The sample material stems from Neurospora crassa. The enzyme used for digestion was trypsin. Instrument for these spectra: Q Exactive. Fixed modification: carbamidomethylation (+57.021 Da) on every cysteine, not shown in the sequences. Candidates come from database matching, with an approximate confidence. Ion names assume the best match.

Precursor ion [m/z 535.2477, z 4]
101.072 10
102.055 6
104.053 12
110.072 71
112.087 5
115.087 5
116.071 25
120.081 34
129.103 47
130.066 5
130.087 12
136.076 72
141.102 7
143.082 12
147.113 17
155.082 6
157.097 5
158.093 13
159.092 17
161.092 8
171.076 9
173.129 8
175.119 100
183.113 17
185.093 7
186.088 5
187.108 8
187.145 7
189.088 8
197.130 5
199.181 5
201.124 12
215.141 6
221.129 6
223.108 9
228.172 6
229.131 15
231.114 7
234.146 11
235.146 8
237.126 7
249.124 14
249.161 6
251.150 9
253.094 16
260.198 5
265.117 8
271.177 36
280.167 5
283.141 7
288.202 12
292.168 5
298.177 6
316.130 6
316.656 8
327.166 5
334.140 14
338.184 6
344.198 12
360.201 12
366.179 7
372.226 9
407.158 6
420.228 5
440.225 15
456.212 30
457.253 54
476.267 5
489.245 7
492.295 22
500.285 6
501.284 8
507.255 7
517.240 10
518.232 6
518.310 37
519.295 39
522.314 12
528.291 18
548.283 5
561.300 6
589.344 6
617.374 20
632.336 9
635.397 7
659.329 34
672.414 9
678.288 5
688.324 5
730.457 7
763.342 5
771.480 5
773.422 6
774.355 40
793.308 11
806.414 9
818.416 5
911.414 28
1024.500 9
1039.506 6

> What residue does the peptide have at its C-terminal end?
R = arginine.

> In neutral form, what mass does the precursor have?
2136.962 Da, which is the difference m/z − 1.00728 multiplied by 4.

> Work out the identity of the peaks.
175.119 -> y_1+ +R, 360.201 -> y_3+ +GQ, 457.253 -> y_4+ +P, 229.131 -> y_4++, 528.291 -> y_5+ +A, 659.329 -> y_6+ +M, 774.355 -> y_7+ +D, 911.414 -> y_8+ +H, 456.212 -> y_8++, 1024.500 -> y_9+ +L, 688.324 -> y_12++ +STY, 292.168 -> b_2+ +KY, 316.656 -> b_6++, 763.342 -> b_7+ +M, 158.093 -> y_1-NH3+, 440.225 -> y_4-NH3+, 517.240 -> b_5-H2O+, 518.232 -> b_5-NH3+, 155.082 -> int GP, 161.092 -> int ST-CO, 171.076 -> int ST-H2O, 186.088 -> int GQ, 189.088 -> int ST, 237.126 -> int TY-CO, 251.150 -> int LH, 253.094 -> int HD, 265.117 -> int TY, 283.141 -> int PGQ, 316.130 -> int PMS, 366.179 -> int LHD, 407.158 -> int YEGG, 101.072 -> immonium Q, 102.055 -> immonium E, 104.053 -> immonium M, 110.072 -> immonium H, 112.087 -> immonium R-NH3, 136.076 -> immonium Y

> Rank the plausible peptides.
1) KYEGGPMSTYLHDMAPGQR	0.99

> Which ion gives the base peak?
m/z: 175.119 | Ion: y_1+ | Description: the last residue (R), charge 1+

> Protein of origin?
NADH-cytochrome b5 reductase 2 (mcr-1, Q7SFY2), residues 166 to 184.